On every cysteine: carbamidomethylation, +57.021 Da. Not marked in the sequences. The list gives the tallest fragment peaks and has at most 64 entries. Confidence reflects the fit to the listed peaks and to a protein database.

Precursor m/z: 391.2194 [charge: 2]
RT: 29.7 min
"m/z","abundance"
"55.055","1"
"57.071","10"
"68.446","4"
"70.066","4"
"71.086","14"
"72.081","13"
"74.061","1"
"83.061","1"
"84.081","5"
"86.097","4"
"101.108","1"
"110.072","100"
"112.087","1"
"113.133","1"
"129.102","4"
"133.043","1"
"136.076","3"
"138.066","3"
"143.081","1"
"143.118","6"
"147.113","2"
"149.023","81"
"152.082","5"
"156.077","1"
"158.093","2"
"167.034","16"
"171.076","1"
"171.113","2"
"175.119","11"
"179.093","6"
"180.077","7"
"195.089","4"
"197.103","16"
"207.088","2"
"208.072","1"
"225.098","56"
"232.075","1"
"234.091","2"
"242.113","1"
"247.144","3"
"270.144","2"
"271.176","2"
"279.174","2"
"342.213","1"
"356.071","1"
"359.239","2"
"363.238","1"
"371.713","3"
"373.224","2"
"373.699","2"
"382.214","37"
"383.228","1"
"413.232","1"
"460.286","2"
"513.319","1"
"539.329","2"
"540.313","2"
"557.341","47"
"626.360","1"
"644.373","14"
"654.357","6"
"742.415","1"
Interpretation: HSPTALR [firm]
Modifications: none | Calculated monoisotopic mass: 780.4242 Da | Mass error: +0.0 ppm | Intensity explained: 59% | Observed mass: 780.424 Da | Stretches of unproven order: A5-L6
Matched peaks:
mz,ion
70.07,immonium P
74.06,immonium T
86.10,immonium L/I
110.07,immonium H
112.09,immonium R-17
158.09,y1-17
175.12,y1
197.10,a2
207.09,b2-18
225.10,b2
270.14,int(PTA)
271.18,y2-17
279.17,y5^2
342.21,y3-17
359.24,y3
382.21,p-18^2
383.23,int(PTAL)
460.29,y4
539.33,y5-18
540.31,y5-17
557.34,y5
626.36,y6-18
644.37,y6

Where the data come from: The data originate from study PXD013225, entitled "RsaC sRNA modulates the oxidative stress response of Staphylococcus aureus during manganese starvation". The analysed material came from Staphylococcus aureus. Recorded for this sample: material: cytoplasmic proteins; method: label-free nanoLC-MS/MS. The protein sample was treated with trypsin for digestion.